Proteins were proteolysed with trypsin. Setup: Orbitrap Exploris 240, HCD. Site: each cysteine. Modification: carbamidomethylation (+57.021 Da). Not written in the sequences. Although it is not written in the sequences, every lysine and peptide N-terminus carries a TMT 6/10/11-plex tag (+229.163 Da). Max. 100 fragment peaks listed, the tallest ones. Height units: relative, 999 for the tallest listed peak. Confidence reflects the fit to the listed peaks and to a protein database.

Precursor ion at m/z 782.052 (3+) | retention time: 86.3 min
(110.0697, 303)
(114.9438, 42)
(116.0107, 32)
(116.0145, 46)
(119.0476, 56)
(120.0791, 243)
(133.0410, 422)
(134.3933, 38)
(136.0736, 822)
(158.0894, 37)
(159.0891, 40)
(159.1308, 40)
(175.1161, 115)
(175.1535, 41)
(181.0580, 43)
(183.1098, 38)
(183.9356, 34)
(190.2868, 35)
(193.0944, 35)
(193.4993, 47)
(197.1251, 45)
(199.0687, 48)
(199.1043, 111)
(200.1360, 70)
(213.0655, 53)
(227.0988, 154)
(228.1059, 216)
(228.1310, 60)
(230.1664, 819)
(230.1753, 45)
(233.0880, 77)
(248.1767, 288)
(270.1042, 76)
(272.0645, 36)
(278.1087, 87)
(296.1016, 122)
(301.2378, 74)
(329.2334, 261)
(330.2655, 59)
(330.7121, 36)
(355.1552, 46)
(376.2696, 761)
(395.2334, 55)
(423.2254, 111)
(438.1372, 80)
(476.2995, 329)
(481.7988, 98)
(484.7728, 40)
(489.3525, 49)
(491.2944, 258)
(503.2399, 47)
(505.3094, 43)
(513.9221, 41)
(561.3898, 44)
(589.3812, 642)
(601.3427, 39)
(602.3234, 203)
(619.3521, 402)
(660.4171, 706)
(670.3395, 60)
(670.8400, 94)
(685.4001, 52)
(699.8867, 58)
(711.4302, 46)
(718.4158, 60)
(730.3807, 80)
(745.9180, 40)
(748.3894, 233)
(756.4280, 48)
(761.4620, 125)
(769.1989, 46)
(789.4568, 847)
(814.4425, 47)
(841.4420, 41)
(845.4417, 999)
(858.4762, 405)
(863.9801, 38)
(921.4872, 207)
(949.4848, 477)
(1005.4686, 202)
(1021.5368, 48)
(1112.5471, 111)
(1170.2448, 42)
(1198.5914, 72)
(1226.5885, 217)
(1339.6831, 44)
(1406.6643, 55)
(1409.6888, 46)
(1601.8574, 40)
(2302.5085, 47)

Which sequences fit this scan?
VFLAECYNLCPEQDK
Match confidence: 0.99
Not ruled out: none close

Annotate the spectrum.
imm. F (120.0791) | imm. C(cam) (133.0410) | imm. Y (136.0736) | PE-CO internal (199.1043) | NL-CO internal (200.1360) | PE internal (227.0988) | NL internal (228.1310) | intact tag (230.1664) | YN internal (278.1087) | a1 (301.2378) | b1 (329.2334) | PEQ internal (355.1552) | y1 (376.2696) | y5^2 (423.2254) | CYN internal (438.1372) | b2 (476.2995) | y2 (491.2944) | y6^2 (503.2399) | a3 (561.3898) | b3 (589.3812) | y3-H2O (601.3427) | y3-NH3 (602.3234) | y3 (619.3521) | b4 (660.4171) | y4-H2O (730.3807) | y4 (748.3894) | a5 (761.4620) | b5 (789.4568) | y5 (845.4417) | a6 (921.4872) | b6 (949.4848) | y6 (1005.4686) | b7 (1112.5471) | a8 (1198.5914) | b8 (1226.5885)

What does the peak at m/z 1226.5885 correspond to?
For m/z 1226.5885, the assignment is b8: the first 8 residues (VFLAECYN), charge 1+.